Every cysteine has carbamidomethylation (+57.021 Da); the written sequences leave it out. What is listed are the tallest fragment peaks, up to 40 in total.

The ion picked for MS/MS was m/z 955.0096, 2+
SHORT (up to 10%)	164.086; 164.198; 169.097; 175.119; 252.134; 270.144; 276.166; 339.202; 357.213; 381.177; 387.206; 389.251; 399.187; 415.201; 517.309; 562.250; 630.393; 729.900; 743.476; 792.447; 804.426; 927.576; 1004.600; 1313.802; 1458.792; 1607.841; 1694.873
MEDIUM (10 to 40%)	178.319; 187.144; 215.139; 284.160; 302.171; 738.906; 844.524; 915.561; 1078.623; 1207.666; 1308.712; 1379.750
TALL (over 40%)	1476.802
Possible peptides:
1. TLSMPATEYATLLQITR - 99%
Modifications: none | Formula: C84H141N21O27S | Calculated monoisotopic mass: 1908.0026 Da | Precursor error: +1.0 ppm | Matched intensity: 91% | Bond coverage: 15 of 16 | Measured neutral mass: 1908.005 Da
Peak assignments:
int. PA 169.097
y1 175.119
a2 187.144
b2 215.139
int. PAT-H2O 252.134
int. PAT 270.144
y2 276.166
b3-H2O 284.160
b3 302.171
y3 389.251
int. PATE 399.187
b4-H2O 415.201
y4 517.309
int. PATEY 562.250
y5 630.393
y13-H2O++ 729.900
y13++ 738.906
y6 743.476
y14++ 804.426
y7 844.524
y8 915.561
y9 1078.623
y10 1207.666
y11 1308.712
y12 1379.750
y13-H2O 1458.792
y13 1476.802
y14 1607.841
y15 1694.873

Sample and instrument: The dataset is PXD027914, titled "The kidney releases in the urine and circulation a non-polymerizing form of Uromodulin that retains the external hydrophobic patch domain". The sample: organism: Homo sapiens; method: Orbitrap Fusion Lumos, trypsin digest, EThcD. The proteins underwent trypsin digestion. Precursor fragmentation: HCD.